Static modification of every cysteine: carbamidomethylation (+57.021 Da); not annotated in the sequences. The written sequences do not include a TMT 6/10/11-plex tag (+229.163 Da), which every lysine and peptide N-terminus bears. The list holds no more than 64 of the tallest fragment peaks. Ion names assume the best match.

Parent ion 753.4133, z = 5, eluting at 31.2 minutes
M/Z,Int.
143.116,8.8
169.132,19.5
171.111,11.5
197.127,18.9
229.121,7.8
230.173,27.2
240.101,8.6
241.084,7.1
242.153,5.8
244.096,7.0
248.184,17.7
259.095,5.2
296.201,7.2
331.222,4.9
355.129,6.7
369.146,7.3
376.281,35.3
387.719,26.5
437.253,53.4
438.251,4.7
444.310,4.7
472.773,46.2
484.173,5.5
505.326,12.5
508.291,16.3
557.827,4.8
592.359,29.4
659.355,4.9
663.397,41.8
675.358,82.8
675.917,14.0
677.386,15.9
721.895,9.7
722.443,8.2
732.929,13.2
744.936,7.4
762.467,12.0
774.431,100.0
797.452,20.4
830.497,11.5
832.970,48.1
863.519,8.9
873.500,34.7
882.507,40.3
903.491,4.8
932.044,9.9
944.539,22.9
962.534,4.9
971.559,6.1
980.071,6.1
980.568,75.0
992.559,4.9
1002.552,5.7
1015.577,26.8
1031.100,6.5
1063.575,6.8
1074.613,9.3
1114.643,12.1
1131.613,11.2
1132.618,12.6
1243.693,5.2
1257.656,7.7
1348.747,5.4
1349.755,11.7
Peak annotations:
* 774.431 = b6
* 675.358 = b5
* 980.568 = y14 2+
* 832.970 = y11 2+
* 663.397 = y4
* 882.507 = y12 2+
* 376.281 = y1
* 873.500 = b7
* 592.359 = y3
* 230.173 = cleaved tag
* 1015.577 = b9
* 944.539 = b8
* 797.452 = y10 2+
* 732.929 = y9 2+
* 505.326 = y2
* 1114.643 = b10
* 762.467 = y5
* 932.044 = y13 2+
* 1074.613 = y16 2+
* 863.519 = y6
* 229.121 = internal-VE
* 296.201 = internal-PVV
* 241.084 = internal-EE-H2O
* 244.096 = internal-QD
* 1031.100 = y15 2+
* 971.559 = y14-H2O 2+
* 242.153 = internal-VAA
* 259.095 = internal-EE
* 1243.693 = b11
* 992.559 = y7
Peptide call: ATGTDVVAAVEEQDSTPVVAEDKETVASEK, 99%
Chemical formula: C152[13C]12H271N36[15N]3O60
Calculated mass: 3761.9667 Da
Error: +16.8 ppm
Share of listed intensity explained: 64%
Bond coverage: 22 of 29
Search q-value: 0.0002
Precursor neutral mass: 3762.030 Da

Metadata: Material from Arabidopsis thaliana was analysed. Digestion: trypsin. Instrument = Q Exactive; fragmentation = HCD.